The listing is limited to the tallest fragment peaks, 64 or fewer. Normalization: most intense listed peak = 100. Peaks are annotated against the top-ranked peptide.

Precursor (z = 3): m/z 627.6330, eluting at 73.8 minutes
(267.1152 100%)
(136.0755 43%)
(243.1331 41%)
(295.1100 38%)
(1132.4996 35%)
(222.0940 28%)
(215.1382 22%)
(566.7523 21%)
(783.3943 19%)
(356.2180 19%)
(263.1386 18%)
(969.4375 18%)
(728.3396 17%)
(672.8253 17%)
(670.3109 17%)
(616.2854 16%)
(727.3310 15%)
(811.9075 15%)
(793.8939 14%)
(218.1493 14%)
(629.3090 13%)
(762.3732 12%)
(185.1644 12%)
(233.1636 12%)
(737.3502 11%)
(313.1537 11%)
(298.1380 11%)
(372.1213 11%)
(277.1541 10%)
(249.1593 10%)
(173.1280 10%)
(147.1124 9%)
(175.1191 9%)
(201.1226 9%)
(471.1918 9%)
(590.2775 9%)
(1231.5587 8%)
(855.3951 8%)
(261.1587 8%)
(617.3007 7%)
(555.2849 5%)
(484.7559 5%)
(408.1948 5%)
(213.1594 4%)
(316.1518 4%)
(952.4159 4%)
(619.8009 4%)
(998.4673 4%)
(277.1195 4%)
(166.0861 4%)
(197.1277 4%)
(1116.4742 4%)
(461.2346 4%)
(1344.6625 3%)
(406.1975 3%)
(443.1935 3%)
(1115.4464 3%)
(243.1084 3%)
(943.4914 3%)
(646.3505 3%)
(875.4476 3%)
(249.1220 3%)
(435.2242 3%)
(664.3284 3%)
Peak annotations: y_1 147.1124; y_2 218.1493; y_4 461.2346; y_5 590.2775; y_6 727.3310; y_7 855.3951; y_8 969.4375; y_9 1132.4996; y_9^2 566.7523; y_10 1231.5587; y_10^2 616.2854; y_11 1344.6625; y_11^2 672.8253; y_12^2 737.3502; y_13^2 793.8939; b_2 295.1100; b_3 408.1948; y_2-NH3 201.1226; y_8-NH3 952.4159; y_12-H2O^2 728.3396; a_2 267.1152; internal LV-CO 185.1644; internal LV 213.1594; internal LE-CO 215.1382; internal NQ 243.1084; internal LE 243.1331; internal YL-CO 249.1593; internal VY 263.1386; internal YL 277.1541; internal LEL 356.2180; internal YLE 406.1975; immonium Y 136.0755
Top candidate: MYLELVYNQHENEAK
Conf.: confident
Modified residues: none
Precursor error: -0.1 ppm
Intensity explained: 69%
Cleavages seen: 12 of 14
Source protein: Transcription initiation factor TFIID subunit 5 (TAF5, Q15542)
Protein positions: 247-261
Precursor neutral mass: 1879.877 Da
Residues the ladder does not order: M1-Y2, N12-E13

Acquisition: The sample material stems from Homo sapiens. The sample: strain: K562; treatment: none (nuclear proteome); extract: nuclear extract, FASP digest; method: label-free, SAX fractionation; fraction: SAX pH 4. Fragmentation type: HCD.